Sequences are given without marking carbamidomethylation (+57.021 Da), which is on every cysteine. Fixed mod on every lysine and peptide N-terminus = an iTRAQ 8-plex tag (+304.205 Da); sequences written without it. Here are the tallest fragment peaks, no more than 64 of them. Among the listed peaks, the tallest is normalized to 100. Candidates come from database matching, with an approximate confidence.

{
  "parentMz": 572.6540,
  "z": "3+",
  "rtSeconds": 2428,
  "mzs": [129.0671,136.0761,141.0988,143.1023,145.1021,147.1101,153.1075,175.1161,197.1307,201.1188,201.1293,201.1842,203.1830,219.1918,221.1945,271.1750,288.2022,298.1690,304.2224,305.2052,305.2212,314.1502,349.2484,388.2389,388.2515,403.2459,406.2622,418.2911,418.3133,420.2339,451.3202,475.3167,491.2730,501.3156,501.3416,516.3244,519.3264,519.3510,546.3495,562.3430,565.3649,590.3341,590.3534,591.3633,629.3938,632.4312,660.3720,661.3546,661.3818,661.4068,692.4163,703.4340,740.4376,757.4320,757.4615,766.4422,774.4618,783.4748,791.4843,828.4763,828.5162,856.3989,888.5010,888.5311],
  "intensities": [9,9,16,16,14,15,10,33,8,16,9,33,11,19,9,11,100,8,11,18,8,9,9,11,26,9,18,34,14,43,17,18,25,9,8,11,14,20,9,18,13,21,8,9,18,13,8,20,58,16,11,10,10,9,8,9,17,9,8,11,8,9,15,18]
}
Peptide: LGADLNAQLLDIR [firm, 99%]
Chemical formula: C68[13C]7H130N21[15N]O23; Error: -28.1 ppm; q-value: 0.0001; Precursor neutral mass: 1714.940 Da; Residues the ladder does not order: L9-D11
Fragment ions: [(175.1161, "y1"), (271.1750, "y2-NH3"), (288.2022, "y2"), (418.2911, "b1"), (475.3167, "b2"), (546.3495, "b3"), (629.3938, "y5"), (661.3818, "b4"), (740.4376, "y6-NH3"), (757.4615, "y6"), (774.4618, "b5"), (828.4763, "y7"), (888.5010, "b6")]

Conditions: organism=Arachis hypogaea. Conditions of this sample: run type: fraction series; material: shell; extract: high-pH reversed-phase peptide fraction; itraq channels: mixed treatment conditions. The proteins underwent trypsin digestion. Instrument of acquisition: TripleTOF 5600.